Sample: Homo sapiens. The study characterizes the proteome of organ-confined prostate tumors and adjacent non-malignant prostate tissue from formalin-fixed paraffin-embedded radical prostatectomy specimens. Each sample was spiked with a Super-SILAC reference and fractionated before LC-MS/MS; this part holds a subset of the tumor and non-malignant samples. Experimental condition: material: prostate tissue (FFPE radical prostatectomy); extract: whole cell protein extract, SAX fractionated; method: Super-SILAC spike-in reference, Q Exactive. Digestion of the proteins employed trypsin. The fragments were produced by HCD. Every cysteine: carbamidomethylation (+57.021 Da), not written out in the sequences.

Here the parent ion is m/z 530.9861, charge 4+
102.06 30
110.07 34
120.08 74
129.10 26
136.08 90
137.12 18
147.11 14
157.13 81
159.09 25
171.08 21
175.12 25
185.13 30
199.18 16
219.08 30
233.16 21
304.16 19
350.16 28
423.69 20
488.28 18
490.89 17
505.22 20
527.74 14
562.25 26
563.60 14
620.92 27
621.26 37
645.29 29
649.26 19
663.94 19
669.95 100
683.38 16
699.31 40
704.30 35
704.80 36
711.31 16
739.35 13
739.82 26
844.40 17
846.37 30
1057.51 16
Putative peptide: IFRYEN(deam)GCAYFHEEER (almost certain, 98%)
Calculated mass: 2119.9058 Da
Error: +4.5 ppm
Backbone bonds with an ion: 9 of 15
Observed mass: 2119.915 Da
Order not shown by the fragments: R3-N6, G7-A9
Identified fragments: 175.12 -> y1, 304.16 -> y2, 562.25 -> y4, 699.31 -> y5, 350.16 -> y5++, 846.37 -> y6, 423.69 -> y6++, 505.22 -> y7++, 649.26 -> y10++, 620.92 -> y14+++, 669.95 -> y15+++, 233.16 -> a2, 102.06 -> imm E, 110.07 -> imm H, 120.08 -> imm F, 136.08 -> imm Y, 621.26 -> y14+++ isotope